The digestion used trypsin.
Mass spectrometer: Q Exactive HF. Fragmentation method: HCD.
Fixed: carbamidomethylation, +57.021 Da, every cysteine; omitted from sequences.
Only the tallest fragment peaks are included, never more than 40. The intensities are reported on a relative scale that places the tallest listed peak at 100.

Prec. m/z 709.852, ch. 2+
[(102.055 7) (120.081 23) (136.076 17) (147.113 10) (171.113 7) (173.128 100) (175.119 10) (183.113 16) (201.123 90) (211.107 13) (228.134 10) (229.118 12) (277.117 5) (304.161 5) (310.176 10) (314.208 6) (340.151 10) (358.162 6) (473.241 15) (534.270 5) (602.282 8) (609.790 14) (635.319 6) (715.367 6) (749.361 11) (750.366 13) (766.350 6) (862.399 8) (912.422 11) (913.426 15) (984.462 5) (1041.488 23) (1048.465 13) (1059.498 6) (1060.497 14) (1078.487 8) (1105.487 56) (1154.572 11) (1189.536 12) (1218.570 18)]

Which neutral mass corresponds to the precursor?
Neutral mass = 2 × (m/z − 1.00728) = 1417.689 Da.

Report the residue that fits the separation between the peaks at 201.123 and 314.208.
Between the peaks lies a gap of 113.085, matching leucine or isoleucine (L/I), for which the residue mass is 113.084.

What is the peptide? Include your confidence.
SIIGGEM(ox)LEYYK
Match probability: 99%
Runners-up: -

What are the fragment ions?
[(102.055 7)[imm E] (120.081 23)[none] (136.076 17)[imm Y] (147.113 10)[y1] (171.113 7)[internal-IG] (173.128 100)[a2] (175.119 10)[none] (183.113 16)[b2-H2O] (201.123 90)[b2] (211.107 13)[none] (228.134 10)[internal-IGG] (229.118 12)[none] (277.117 5)[none] (304.161 5)[none] (310.176 10)[y2] (314.208 6)[b3] (340.151 10)[none] (358.162 6)[none] (473.241 15)[y3] (534.270 5)[none] (602.282 8)[y4] (609.790 14)[y10(2+)] (635.319 6)[none] (715.367 6)[y5] (749.361 11)[none] (750.366 13)[none] (766.350 6)[none] (862.399 8)[y6] (912.422 11)[none] (913.426 15)[none] (984.462 5)[y8-CH4SO] (1041.488 23)[y9-CH4SO] (1048.465 13)[y8] (1059.498 6)[none] (1060.497 14)[none] (1078.487 8)[none] (1105.487 56)[y9] (1154.572 11)[y10-CH4SO] (1189.536 12)[none] (1218.570 18)[y10]]

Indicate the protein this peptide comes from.
MLP-like protein 423 (MLP423, Q93VR4), residues 87 to 98; the same sequence is also encoded elsewhere (other genes: 1).

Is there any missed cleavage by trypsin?
Zero.